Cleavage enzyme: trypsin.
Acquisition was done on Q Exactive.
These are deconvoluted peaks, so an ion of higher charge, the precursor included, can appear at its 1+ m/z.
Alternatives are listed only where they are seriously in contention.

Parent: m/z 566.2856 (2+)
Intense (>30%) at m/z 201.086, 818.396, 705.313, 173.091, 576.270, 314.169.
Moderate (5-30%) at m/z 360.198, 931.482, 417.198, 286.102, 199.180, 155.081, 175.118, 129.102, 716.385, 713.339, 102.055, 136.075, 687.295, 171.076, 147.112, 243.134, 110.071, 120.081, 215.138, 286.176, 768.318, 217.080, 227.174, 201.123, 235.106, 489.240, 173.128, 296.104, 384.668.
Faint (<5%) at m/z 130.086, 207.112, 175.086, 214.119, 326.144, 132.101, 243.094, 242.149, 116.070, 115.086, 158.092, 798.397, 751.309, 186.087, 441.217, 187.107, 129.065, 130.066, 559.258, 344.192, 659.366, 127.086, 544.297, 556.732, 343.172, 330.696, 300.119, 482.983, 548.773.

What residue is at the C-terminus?
R, arginine.

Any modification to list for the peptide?
No, none.

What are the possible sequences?
1. AEILESEGQR, almost certain

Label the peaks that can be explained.
102.055 immonium E, 158.092 y1-NH3, 173.091 a2, 175.118 y1, 186.087 internal-GQ, 199.180 internal-IL-CO, 201.086 b2, 215.138 internal-EI-CO, 217.080 internal-ES, 227.174 internal-IL, 243.134 internal-EI, 286.176 a3, 314.169 b3, 343.172 y3-NH3, 360.198 y3, 489.240 y4, 576.270 y5, 705.313 y6, 818.396 y7, 931.482 y8

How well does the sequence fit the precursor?
Compared with the calculated m/z (566.2857), the error amounts to -0.1 ppm.